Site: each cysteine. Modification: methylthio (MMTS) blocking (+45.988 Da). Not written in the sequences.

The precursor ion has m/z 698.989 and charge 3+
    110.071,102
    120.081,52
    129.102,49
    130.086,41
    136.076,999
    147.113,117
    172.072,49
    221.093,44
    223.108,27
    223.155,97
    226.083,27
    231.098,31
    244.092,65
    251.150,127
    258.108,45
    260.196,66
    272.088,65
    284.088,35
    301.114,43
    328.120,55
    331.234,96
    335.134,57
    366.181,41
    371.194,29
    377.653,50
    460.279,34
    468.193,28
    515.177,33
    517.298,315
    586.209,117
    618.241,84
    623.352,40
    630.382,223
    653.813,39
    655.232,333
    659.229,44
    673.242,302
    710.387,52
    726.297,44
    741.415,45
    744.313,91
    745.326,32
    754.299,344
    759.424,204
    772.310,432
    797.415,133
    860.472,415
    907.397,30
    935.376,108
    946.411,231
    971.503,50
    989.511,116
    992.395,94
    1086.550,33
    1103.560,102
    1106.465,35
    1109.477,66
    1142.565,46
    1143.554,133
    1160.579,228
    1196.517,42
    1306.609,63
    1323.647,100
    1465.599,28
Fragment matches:
147.11  y1 +K
260.20  y2 +L
331.23  y3 +A
460.28  y4 +E
517.30  y5 +G
630.38  y6 +I
759.42  y7 +E
860.47  y8 +T
989.51  y9 +E
1103.56  y10 +N
1160.58  y11 +G
1323.65  y12 +Y
251.15  b2 +HI
366.18  b3 +D
515.18  b4 +C
586.21  b5 +A
673.24  b6 +S
772.31  b7 +V
935.38  b8 +Y
468.19  b8^2
992.40  b9 +G
618.24  b11^2 +NE
129.10  y1-H2O
130.09  y1-NH3
741.42  y7-H2O
971.50  y9-H2O
1142.57  y11-H2O
1143.55  y11-NH3
1306.61  y12-NH3
653.81  y12-NH3^2
655.23  b6-H2O
328.12  b6-H2O^2
754.30  b7-H2O
377.65  b7-H2O^2
223.16  a2
744.31  a7
172.07  internal GN
221.09  internal YG
226.08  internal NE-H2O
231.10  internal ET
244.09  internal NE
258.11  internal GEA
301.11  internal GNE
335.13  internal YGN
371.19  internal IGEA
110.07  immonium H
136.08  immonium Y
First choice: HIDCASVYGNETEIGEALK
Confidence: firm, 99%
Competing matches: n/a
PTMs: only the fixed ones
Chemical formula: C88H139N23O32S2
Cleavages seen: 17 of 18
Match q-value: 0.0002
Protein match: Aldo-keto reductase family 1 member A1 (Akr1a1, P51635)
Protein positions: 43-61
Taxon: Rattus norvegicus
Residues the ladder does not order: H1-I2

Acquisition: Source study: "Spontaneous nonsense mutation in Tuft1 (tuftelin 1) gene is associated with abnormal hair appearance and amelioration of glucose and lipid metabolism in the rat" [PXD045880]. The sample analysed here came from Rattus norvegicus. Experimental condition: strain: BXH6 recombinant inbred; material: liver; genotype: Tuft1 nonsense mutant. Enzymatic digestion was performed using trypsin. The instrument in this experiment was Orbitrap Exploris 480; ions were fragmented by HCD.